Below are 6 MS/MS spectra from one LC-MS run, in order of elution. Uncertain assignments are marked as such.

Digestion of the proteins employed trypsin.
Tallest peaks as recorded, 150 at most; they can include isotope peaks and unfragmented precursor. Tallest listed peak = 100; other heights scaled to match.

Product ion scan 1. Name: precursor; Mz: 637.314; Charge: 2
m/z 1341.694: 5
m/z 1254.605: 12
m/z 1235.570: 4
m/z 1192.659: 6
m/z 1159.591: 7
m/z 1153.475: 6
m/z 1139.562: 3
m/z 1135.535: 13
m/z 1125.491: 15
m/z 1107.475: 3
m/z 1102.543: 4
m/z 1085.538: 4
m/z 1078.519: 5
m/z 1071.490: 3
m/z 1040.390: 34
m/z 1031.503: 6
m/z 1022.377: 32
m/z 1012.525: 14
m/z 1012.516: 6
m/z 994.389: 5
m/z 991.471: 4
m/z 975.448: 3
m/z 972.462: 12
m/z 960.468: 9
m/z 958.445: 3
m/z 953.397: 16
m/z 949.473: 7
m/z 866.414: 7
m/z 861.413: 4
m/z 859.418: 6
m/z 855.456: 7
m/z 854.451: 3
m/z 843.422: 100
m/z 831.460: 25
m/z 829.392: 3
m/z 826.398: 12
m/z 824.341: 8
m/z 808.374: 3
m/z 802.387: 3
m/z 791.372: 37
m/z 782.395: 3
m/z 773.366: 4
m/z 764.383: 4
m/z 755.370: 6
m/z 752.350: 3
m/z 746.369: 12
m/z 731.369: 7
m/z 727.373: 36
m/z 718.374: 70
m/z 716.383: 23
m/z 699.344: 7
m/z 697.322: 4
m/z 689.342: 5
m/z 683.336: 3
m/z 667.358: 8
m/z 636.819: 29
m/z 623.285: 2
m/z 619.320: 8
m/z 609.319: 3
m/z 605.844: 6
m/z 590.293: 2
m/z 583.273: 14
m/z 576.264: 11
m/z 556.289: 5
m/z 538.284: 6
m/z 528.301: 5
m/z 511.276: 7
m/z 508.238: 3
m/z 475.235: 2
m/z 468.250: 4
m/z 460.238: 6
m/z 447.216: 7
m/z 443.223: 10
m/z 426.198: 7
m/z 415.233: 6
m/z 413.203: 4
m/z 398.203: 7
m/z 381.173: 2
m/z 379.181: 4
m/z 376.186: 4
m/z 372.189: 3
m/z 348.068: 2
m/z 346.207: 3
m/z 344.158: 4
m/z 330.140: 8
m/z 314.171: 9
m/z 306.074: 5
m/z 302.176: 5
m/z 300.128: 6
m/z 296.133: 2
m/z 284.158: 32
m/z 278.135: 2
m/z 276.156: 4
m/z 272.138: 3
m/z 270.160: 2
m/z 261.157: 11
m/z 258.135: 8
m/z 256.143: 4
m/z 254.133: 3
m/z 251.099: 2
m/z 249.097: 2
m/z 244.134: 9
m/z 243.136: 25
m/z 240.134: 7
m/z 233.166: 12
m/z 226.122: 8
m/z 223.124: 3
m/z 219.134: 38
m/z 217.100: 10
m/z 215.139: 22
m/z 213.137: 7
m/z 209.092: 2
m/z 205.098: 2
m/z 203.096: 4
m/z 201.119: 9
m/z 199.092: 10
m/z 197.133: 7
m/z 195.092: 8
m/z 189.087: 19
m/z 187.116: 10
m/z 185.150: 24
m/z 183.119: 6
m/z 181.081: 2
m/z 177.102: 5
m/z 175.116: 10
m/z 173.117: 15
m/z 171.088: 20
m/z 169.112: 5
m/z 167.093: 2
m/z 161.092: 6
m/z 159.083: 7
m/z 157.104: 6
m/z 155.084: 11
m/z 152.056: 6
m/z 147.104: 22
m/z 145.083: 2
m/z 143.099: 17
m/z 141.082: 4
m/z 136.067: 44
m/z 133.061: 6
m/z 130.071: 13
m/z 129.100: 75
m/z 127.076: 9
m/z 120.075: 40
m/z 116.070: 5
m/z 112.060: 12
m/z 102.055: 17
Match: STIEPGIEAN(deam)NK
Match confidence: 85%
Lower-ranked matches: STIEPGIEANN(deam)K (confidence 10%)
Same sequence; the site is what is uncertain.
Fragment ions (best match):
  843.422 y8
  284.158 b3-H2O
  189.087 b2
  102.055 immonium E
  972.462 y9
  826.398 y8-NH3
  746.369 y7
  261.157 y2
  576.264 y5
  244.134 y2-NH3
  447.216 y4
  161.092 a2
  302.176 b3
  689.342 y6
  1085.538 y10
  376.186 y3
  413.203 b4-H2O

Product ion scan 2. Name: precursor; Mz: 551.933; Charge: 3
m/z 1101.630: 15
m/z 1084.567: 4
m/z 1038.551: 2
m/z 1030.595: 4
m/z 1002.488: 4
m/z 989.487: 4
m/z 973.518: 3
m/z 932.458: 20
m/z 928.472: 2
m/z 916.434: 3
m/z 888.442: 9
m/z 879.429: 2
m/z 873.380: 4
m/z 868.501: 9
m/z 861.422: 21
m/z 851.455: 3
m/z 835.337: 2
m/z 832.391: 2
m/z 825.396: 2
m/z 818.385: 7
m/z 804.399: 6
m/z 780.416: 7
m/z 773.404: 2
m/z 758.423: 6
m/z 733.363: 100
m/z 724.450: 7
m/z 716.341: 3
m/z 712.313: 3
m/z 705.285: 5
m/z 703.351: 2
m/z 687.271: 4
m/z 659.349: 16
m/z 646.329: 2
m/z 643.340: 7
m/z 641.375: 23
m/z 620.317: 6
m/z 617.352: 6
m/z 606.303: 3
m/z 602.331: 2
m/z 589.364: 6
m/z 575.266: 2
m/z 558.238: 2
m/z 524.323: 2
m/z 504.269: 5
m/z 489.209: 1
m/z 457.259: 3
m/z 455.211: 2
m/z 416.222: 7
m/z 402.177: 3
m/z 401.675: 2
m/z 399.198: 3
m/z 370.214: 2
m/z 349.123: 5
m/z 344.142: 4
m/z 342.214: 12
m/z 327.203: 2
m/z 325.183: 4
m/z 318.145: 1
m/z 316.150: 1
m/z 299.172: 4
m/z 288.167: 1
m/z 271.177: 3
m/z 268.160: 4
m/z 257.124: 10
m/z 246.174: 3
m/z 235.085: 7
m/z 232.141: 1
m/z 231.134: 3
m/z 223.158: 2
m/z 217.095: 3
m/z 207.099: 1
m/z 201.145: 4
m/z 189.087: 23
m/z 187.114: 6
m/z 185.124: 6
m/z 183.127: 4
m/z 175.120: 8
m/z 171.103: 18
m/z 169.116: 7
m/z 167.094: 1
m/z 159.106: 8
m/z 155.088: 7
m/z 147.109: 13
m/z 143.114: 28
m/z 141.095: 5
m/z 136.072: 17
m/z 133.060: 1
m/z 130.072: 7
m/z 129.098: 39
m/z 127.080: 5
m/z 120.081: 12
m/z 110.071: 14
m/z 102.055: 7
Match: TYHSSEPAYIEEVK with an M+1 precursor
Match confidence: 90%
Lower-ranked matches: nothing close
Fragment ions:
  110.071 immonium H
  780.416 y6
  102.055 immonium E
  617.352 y5
  705.285 b6
  504.269 y4
  344.142 b6-H2O^2
  687.271 b6-H2O
  873.380 b8
  851.455 y7
  402.177 b3
  401.675 b7^2
  558.238 b5-H2O
  575.266 b10^2
  489.209 b4

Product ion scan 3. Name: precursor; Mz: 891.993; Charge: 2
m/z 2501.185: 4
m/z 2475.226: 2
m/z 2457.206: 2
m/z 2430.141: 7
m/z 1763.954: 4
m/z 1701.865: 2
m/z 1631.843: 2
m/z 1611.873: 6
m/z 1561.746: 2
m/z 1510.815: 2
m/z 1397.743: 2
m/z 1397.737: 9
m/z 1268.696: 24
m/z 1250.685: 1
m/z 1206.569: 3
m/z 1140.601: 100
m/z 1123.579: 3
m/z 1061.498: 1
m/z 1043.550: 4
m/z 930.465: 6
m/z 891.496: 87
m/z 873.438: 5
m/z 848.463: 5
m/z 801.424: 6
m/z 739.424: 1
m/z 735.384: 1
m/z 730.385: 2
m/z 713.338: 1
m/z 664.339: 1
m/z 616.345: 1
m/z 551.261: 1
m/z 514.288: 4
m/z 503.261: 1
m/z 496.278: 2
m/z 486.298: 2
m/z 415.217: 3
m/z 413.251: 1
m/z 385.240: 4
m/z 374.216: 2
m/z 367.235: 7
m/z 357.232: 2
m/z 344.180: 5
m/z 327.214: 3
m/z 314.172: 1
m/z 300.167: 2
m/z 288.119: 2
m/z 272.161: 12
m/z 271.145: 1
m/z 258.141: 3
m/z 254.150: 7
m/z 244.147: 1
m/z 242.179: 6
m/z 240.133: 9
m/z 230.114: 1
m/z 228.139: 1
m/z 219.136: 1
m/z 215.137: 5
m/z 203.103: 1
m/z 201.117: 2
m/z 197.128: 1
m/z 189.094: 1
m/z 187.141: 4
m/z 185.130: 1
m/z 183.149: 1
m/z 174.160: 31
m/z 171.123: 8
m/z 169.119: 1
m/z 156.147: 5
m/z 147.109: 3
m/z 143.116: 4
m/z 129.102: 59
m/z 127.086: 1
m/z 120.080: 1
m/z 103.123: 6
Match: AVTLEKPIEANIEQAR with an M+1 precursor
Match confidence: 99%
Lower-ranked matches: nothing close
Fragment ions:
  1140.601 y10
  891.496 p^2
  1268.696 y11
  272.161 b3
  1397.737 y12
  367.235 b4-H2O
  254.150 b3-H2O
  1611.873 y14
  801.424 y7
  930.465 y8
  344.180 internal TLE
  215.137 internal TL
  1043.550 y9
  514.288 b5
  143.116 a2
  1123.579 y10-NH3
  730.385 y6
  496.278 b5-H2O
  1510.815 y13
  374.216 y3
  616.345 y5
  1250.685 y11-H2O
  503.261 y4
  314.172 internal IEA
  197.128 internal TL-H2O

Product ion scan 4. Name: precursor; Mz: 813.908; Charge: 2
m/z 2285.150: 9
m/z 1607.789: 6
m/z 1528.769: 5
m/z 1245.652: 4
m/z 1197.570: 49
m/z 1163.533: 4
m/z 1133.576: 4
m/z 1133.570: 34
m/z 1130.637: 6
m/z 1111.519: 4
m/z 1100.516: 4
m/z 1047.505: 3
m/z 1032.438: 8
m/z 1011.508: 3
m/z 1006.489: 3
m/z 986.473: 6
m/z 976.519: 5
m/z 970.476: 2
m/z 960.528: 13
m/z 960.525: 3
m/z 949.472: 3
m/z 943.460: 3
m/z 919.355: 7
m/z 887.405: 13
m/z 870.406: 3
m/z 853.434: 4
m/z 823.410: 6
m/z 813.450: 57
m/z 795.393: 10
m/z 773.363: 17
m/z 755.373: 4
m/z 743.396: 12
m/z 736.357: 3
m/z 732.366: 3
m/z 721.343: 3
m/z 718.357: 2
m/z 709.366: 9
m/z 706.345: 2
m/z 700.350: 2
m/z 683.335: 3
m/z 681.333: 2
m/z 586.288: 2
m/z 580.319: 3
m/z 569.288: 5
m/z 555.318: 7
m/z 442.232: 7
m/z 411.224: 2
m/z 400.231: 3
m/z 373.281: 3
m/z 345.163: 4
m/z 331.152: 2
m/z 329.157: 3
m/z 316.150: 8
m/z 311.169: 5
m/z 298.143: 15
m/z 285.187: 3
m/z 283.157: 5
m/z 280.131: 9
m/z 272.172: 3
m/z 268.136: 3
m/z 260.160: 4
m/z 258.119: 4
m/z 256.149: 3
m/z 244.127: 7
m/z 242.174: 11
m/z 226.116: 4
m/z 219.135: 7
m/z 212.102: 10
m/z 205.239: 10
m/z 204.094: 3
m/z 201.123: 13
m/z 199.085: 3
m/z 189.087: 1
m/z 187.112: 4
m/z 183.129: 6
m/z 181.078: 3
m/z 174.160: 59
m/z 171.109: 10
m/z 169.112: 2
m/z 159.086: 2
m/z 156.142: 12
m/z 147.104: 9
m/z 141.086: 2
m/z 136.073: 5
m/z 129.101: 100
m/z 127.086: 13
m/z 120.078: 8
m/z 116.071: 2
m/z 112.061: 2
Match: EVSLPNVNPM(ox)EQPR with an M+1 precursor
Match confidence: 90%
Lower-ranked matches: EVSLPNVNP(ox)MEQPR with an M+1 precursor (confidence 5%)
Same sequence; the site is what is uncertain.
Fragment ions (best match):
  1197.570 y10
  1133.570 y10-CH4SO
  773.363 y6
  298.143 b3-H2O
  201.123 a2
  887.405 y7
  709.366 y6-CH4SO
  316.150 b3
  823.410 y7-CH4SO
  986.473 y8
  1100.516 y9
  272.172 y2
  400.231 y3
  411.224 b4-H2O

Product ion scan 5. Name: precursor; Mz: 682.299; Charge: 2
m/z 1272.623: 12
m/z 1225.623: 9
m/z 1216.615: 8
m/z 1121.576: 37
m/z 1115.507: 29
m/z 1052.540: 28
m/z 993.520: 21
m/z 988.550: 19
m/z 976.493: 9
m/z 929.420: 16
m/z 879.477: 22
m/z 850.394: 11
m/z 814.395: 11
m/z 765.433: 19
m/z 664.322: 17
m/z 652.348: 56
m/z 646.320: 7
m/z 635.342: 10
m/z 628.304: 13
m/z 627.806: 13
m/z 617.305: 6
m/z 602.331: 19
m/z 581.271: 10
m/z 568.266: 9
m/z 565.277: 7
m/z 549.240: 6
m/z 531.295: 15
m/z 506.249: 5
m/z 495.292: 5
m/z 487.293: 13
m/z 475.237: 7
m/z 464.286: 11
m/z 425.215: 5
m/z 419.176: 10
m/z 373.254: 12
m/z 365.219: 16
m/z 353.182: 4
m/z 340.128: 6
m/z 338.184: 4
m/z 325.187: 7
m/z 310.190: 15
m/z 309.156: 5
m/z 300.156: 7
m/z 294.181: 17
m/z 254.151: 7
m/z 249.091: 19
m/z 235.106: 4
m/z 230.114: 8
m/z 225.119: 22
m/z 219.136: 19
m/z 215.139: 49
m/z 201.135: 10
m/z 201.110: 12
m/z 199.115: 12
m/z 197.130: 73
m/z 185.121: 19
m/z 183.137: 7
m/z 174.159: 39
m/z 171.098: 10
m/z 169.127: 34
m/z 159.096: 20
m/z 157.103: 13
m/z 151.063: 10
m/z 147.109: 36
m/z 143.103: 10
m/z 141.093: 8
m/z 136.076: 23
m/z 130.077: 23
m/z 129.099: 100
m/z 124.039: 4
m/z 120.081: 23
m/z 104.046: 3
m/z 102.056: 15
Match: TM(ox)WDFVEEYK
Match confidence: 60%
Lower-ranked matches: nothing close
Fragment ions:
  1115.507 y8
  136.076 immonium Y
  120.081 immonium F
  249.091 b2
  929.420 y7
  102.056 immonium E
  814.395 y6
  568.266 y4
  549.240 y8-H2O^2

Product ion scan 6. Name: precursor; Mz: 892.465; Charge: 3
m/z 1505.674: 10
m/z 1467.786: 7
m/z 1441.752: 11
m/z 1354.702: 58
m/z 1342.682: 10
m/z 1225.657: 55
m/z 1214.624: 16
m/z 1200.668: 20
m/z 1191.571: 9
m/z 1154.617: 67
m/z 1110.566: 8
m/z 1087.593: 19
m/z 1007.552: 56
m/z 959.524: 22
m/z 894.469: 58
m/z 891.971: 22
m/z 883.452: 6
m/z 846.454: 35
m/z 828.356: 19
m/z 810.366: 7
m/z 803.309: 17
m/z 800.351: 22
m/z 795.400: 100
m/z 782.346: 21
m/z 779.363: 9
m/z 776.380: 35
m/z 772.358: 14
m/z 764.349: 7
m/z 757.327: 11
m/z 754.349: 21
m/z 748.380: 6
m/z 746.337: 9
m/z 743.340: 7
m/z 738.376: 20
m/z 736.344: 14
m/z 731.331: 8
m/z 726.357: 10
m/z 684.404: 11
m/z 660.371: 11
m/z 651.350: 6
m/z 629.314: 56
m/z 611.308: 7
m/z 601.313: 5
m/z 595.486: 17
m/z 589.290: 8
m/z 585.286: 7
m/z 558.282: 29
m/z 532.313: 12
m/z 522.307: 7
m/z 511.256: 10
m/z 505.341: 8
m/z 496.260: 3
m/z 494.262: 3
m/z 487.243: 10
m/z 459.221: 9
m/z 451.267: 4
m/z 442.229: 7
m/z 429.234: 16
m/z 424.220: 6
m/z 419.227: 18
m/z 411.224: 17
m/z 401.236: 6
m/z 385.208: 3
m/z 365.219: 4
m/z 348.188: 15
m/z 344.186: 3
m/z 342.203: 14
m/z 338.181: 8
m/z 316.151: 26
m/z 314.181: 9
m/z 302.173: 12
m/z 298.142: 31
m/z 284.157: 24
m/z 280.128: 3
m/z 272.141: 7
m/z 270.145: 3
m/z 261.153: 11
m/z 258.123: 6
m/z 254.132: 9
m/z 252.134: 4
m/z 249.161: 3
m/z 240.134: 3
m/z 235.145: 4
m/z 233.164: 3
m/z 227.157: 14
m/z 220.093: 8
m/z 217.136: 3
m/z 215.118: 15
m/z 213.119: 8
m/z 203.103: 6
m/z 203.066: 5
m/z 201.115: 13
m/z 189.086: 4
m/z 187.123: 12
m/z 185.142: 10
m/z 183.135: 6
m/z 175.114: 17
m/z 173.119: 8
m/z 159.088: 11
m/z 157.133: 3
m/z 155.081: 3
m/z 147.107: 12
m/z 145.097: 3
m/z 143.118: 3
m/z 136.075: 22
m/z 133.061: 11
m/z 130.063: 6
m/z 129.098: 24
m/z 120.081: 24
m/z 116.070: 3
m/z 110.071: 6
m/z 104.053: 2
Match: TSLISAVGQENEM(ox)VLQLWQIASNK
Match confidence: 90%
Lower-ranked matches: nothing close
Fragment ions:
  846.454 y7
  284.157 b3-H2O
  959.524 y8
  1200.668 y10
  1087.593 y9
  419.227 y4
  348.188 y3
  201.115 y4-H2O^2
  532.313 y5
  302.173 b3
  261.153 y2
  660.371 y6
  189.086 b2
  104.053 immonium M